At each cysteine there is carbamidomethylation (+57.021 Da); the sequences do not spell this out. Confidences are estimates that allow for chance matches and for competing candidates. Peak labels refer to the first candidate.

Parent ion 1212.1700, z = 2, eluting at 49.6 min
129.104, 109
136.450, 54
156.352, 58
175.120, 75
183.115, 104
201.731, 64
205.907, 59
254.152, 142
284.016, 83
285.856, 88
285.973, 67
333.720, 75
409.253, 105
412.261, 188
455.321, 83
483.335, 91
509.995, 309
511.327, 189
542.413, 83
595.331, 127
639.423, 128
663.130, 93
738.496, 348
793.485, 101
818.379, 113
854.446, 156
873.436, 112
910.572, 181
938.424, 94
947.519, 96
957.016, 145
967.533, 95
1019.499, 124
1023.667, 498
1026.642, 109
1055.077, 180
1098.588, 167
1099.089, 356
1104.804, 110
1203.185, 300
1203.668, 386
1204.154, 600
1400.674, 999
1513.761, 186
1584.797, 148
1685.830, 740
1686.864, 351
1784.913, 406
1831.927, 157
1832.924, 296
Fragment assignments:
y1 +R: 175.120
y7: 873.436
y13: 1400.674
y14 +L: 1513.761
y15 +A: 1584.797
y16 +T: 1685.830
y17 +V: 1784.913
y18^2 +K: 957.016
y20^2 +PV: 1055.077
y21^2 +S: 1098.588
b4: 412.261
b5 +V: 511.327
b6 +K: 639.423
b7 +V: 738.496
b9 +TA: 910.572
b10 +L: 1023.667
a5: 483.335
parent-NH3^2: 1203.668
y21^2 M+1: 1099.089
Rank 1: KVSPVKVTALGGGNLEATFTFMR
Estimated probability: 99%
Mods: none
Chemical formula: C109H179N29O31S
Calculated monoisotopic mass: 2422.3043 Da
Precursor mass error: +8.7 ppm
Intensity explained: 56%
From protein: Odorant-binding protein 2a (OBP2A, Q9NY56)
Organism: Homo sapiens
Residues the ladder does not order: K1-V2, G11-E16, A17-M22

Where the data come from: Derived from Homo sapiens. The protease used was trypsin. Tandem mass spectra were obtained by HCD.